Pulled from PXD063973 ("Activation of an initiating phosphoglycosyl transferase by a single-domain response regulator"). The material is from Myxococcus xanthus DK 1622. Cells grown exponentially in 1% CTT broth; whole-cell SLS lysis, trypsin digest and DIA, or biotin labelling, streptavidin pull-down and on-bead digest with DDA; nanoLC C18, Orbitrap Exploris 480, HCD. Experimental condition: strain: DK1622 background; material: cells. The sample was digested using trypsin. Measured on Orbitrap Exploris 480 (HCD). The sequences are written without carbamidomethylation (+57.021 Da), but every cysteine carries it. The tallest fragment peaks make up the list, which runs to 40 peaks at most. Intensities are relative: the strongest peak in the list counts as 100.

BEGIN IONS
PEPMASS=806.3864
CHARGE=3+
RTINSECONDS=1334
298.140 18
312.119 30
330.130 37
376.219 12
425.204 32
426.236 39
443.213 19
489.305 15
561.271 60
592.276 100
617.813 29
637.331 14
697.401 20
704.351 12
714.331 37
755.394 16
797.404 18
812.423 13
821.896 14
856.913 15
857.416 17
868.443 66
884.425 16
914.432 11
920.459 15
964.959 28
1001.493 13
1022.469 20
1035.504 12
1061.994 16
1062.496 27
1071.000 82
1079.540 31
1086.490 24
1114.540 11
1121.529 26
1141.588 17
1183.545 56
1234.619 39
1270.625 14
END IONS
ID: IDHGVREGQEIPPFYDSMQAK
Confidence: 0.60
Runners-up: none in contention
Ion assignments:
y9	1086.490
y10	1183.545
y10^2	592.276
b10	1121.529
b10^2	561.271
b11	1234.619
b11^2	617.813